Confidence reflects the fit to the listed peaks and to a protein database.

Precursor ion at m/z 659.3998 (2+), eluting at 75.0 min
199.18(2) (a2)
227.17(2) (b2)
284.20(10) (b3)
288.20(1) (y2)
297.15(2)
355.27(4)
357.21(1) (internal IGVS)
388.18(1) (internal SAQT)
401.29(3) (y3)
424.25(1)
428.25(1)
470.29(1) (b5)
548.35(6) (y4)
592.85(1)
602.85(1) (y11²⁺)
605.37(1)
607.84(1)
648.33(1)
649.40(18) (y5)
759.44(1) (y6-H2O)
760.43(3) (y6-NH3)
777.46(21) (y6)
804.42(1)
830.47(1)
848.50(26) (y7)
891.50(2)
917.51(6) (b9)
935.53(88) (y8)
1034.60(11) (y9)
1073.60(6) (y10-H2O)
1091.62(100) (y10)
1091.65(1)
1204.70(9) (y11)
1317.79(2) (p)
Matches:
#1 IIGVSAQTFLLR	0.99
Mods: none
Elemental formula: C61H104N16O16
Monoisotopic mass: 1316.7816 Da
Error: +2.6 ppm
Intensity explained: 95%
Neutral mass: 1316.785 Da
Order not shown by the fragments: L11-R12

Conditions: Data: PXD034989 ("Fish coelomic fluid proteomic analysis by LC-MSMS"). The sample was digested using trypsin. For these measurements the instrument was timsTOF Pro.